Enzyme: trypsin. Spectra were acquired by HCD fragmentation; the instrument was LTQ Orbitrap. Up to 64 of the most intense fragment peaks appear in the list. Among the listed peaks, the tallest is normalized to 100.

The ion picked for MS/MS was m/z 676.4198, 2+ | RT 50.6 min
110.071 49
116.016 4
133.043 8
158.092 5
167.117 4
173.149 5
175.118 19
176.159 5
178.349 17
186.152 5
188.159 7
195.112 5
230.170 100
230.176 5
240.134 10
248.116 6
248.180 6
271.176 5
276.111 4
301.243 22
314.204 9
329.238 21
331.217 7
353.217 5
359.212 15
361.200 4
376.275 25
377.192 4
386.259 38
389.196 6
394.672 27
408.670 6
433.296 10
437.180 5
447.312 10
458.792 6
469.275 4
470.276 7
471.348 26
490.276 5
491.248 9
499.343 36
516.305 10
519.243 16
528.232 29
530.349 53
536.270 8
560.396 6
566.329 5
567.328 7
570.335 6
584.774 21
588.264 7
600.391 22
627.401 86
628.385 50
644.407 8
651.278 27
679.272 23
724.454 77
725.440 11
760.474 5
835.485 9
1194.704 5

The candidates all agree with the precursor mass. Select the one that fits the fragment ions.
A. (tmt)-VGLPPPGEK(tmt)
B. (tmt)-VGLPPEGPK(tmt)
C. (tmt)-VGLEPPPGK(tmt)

C.

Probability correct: 0.99
Fragment ions: {"376.275": "y1", "433.296": "y2", "530.349": "y3", "627.401": "y4", "314.204": "y4²⁺", "724.454": "y5", "329.238": "b1", "386.259": "b2", "499.343": "b3", "628.385": "b4", "725.440": "b5", "835.485": "y6-H2O", "301.243": "a1", "471.348": "a3", "600.391": "a4", "167.117": "PP-CO internal", "195.112": "PP internal", "230.170": "tag ion"}